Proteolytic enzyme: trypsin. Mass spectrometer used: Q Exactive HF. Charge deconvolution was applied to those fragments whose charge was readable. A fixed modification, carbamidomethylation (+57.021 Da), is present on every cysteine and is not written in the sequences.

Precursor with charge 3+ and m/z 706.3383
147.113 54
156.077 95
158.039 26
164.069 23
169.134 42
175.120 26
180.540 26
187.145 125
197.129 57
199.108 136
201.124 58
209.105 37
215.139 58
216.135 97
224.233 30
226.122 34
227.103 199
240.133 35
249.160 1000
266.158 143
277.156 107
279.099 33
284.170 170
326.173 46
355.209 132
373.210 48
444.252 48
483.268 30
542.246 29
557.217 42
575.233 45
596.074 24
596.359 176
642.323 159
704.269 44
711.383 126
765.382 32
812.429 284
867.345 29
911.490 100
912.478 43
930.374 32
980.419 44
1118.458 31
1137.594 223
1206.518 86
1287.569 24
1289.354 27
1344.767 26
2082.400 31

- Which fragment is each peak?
  147.113 = y1; 284.170 = y2; 355.209 = y3; 483.268 = y4; 596.359 = y5; 711.383 = y6; 812.429 = y7; 911.490 = y8; 1137.594 = y10; 277.156 = b2; 980.419 = b8; 1206.518 = b10; 1287.569 = b11-H2O; 249.160 = a2; 199.108 = internal EP-CO; 201.124 = internal VT; 209.105 = internal AH; 216.135 = internal SK; 227.103 = internal EP; 279.099 = internal YD; 326.173 = internal PEV; 542.246 = internal PEVTD

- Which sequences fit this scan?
  #1 LYDDSKEEPEVTDIQAHK, almost certain, 99%

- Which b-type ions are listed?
  b2, b8 and b10.

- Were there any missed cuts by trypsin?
  Missed sites: 1, after K6.